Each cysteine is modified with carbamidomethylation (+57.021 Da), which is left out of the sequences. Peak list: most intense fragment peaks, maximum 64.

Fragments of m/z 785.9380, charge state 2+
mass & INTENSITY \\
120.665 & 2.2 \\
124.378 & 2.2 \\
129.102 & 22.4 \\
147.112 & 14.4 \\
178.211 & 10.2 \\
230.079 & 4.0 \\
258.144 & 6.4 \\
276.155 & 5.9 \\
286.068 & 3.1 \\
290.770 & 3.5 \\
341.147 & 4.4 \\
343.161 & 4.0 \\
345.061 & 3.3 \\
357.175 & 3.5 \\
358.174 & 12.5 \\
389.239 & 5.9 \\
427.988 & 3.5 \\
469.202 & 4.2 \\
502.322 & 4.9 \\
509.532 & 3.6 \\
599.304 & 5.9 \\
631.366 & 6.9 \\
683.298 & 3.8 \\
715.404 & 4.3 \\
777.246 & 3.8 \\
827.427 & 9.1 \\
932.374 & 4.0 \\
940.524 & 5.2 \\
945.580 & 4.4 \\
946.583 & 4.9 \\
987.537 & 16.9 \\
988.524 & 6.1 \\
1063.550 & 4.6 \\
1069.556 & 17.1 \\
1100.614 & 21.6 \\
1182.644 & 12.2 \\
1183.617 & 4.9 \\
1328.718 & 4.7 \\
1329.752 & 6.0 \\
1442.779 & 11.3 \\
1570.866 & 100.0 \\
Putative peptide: KNDILNEIELLEK 0.99
Elemental formula: C69H119N17O24; Error: +0.0 ppm; Bond coverage: 11 of 12; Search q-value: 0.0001; Protein match: Partner of Y14 and mago (LOC113501787, A0A7E5WDT6); Residues: 174-186; Organism: Trichoplusia ni; Neutral mass: 1569.861 Da
Peaks accounted for:
129.102 y1-H2O
147.112 y1
230.079 int ND
258.144 y2-H2O
276.155 y2
341.147 b3-NH3
343.161 int NDI
357.175 int LNE
358.174 b3
389.239 y3
502.322 y4
631.366 y5
827.427 b7
940.524 b8
987.537 y8
1069.556 b9
1100.614 y9
1182.644 b10
1328.718 y11
1442.779 y12
1570.866 precursor

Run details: The study's record names Spodoptera frugiperda and Trichoplusia ni. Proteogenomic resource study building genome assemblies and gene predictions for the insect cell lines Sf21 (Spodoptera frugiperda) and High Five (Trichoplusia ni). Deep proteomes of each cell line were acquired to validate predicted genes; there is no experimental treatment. Sample details: strain: High Five; material: cells; extract: tryptic peptides, high pH reversed-phase prefractionated; method: MaxQuant Andromeda peak list, HCD FTMS. The digesting enzyme was trypsin. Fragment peaks have been charge-reduced to 1+ wherever their charge could be determined.